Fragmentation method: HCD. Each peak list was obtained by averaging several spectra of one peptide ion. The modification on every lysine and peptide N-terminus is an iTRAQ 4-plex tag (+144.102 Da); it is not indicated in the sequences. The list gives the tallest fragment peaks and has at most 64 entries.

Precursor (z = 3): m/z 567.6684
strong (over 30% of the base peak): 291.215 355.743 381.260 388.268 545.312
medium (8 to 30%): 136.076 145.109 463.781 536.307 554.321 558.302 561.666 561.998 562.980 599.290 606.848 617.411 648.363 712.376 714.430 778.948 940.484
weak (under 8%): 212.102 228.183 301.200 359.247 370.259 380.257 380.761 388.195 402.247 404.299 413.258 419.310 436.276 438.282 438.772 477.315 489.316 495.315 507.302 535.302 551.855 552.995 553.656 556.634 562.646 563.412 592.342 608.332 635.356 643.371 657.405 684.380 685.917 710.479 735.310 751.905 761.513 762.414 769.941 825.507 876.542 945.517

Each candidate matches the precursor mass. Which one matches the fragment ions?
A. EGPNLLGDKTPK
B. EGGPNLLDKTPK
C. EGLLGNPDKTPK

Option B. Count the b and y ions that match: 11 for A, 17 for B and 11 for C.

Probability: 99%
Explained peaks: y4++ (381.26), y2 (388.27), y1 (291.22), b5 (599.29), b6 (712.38), cleaved tag (145.11), parent-NH3+++ (562.00), b8 (940.48), parent-H2O+++ (561.67), b9++ (606.85), y11++ (714.43), b10-H2O++ (648.36), y4 (761.51), y3 (489.32), b3 (388.20), y5 (876.54), a6 (684.38), y6++ (495.32), internal-GGP (212.10), y9++ (657.41), internal-PNLLDK (825.51), y10++ (685.92), y2-H2O (370.26), y5++ (438.77), y7++ (551.86)